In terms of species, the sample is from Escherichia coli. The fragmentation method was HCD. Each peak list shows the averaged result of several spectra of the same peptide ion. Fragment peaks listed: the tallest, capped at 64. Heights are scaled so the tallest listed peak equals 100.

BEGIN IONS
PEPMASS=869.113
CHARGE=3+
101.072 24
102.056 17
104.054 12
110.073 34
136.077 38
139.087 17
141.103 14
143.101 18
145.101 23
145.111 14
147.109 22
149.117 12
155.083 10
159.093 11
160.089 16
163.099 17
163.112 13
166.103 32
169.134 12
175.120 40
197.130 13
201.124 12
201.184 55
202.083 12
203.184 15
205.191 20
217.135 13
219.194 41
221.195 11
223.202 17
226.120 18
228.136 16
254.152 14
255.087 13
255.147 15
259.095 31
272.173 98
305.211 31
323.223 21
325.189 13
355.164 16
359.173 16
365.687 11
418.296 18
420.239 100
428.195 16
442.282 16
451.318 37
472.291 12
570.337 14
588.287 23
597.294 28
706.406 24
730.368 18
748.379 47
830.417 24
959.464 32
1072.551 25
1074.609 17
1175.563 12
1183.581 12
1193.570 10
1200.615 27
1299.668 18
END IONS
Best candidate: [iTRAQ8plex]-DPSGSPFNSLVQLEMEQGIPR (prob. 99%)
Molecular formula: C106[13C]7H181N30[15N]O37S
Theoretical neutral mass: 2604.3161 Da
Intensity explained: 42%
Protein: Glutaminase 2 (glsA2, P0A6W0)
Taxon: Escherichia coli
Interpreted peaks: 101.072 immonium Q | 102.056 immonium E | 104.054 immonium M | 175.120 y1 | 255.147 y2-17 | 272.173 y2 | 305.211 intact tag | 359.173 int(PFN) | 420.239 b1 | 442.282 y4 | 570.337 y5 | 730.368 b5-18 | 748.379 b5 | 830.417 y7 | 959.464 y8 | 1072.551 y9 | 1175.563 b9-18 | 1183.581 y10-17 | 1193.570 b9 | 1200.615 y10 | 1299.668 y11